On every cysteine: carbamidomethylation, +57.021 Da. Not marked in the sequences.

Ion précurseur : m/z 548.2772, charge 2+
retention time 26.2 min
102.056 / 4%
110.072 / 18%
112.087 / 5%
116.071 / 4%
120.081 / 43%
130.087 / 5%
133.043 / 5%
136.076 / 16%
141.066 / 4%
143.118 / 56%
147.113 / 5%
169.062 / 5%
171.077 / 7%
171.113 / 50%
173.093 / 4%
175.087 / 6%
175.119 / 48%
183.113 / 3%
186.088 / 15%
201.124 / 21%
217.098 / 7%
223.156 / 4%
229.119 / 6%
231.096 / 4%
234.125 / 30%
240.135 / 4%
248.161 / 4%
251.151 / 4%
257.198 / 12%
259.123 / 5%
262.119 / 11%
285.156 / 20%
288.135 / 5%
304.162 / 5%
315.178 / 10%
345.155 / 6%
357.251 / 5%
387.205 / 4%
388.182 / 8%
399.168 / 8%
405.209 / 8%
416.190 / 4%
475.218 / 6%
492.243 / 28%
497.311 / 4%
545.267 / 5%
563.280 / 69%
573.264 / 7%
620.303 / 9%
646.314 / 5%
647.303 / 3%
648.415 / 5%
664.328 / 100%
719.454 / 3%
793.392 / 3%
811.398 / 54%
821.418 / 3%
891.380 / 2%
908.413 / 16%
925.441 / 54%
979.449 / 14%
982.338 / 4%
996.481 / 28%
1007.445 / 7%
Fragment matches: Imm-E 102.056 | Imm-R-17 112.087 | Imm-F 120.081 | a2 143.118 | b2 171.113 | int(TA) 173.093 | y1 175.119 | int(AN) 186.088 | int(NF-28) 234.125 | int(NF) 262.119 | b3 285.156 | y2 304.162 | y3-17 388.182 | y3 405.209 | y4-17 475.218 | y4 492.243 | y5-18 545.267 | y5 563.280 | y6-18 646.314 | y6-17 647.303 | y6 664.328 | y7-18 793.392 | y7 811.398 | y8-17 908.413 | y8 925.441 | y9-17 979.449 | y9 996.481
Top candidate: VANFTASTER
Reliability: very strong
Also possible: n/a
PTMs: none
Mass error: +3.8 ppm
Matched intensity: 74%
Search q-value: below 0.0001

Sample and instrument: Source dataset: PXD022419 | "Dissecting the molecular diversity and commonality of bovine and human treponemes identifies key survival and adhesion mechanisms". Experimental condition: material: cell pellet. Proteins were subjected to digestion with trypsin. Run on Q Exactive.